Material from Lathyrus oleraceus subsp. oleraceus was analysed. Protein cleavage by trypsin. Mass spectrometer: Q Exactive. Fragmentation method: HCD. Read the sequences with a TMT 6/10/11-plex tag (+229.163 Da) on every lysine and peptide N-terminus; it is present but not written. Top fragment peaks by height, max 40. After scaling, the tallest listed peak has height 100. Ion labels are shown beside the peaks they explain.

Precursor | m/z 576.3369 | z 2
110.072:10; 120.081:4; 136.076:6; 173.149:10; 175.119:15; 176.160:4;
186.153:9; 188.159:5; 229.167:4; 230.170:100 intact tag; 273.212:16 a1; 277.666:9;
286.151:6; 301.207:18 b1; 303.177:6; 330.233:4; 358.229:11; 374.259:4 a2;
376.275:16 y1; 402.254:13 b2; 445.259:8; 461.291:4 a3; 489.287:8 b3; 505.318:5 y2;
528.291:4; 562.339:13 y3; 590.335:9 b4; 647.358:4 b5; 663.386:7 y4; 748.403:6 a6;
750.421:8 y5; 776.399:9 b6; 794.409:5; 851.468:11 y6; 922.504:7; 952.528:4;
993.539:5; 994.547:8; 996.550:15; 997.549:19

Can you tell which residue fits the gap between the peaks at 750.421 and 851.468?
The distance between the peaks is 101.047, which fits the residue mass of threonine (T), 101.048.

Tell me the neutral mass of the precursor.
1150.659 Da [(m/z − 1.00728) × 2].

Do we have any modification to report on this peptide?
No modifications to list.

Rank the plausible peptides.
1) ATSTGEK 0.99

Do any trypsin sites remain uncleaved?
Count: 0.

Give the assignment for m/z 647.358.
Assignment for m/z 647.358: b5, i.e. the first 5 residues (ATSTG), charge 1+.

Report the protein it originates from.
Heat shock cognate 70 kDa protein 2 (KIW84_075943, A0A9D4VXS2, Pisum sativum), residues 193 to 199.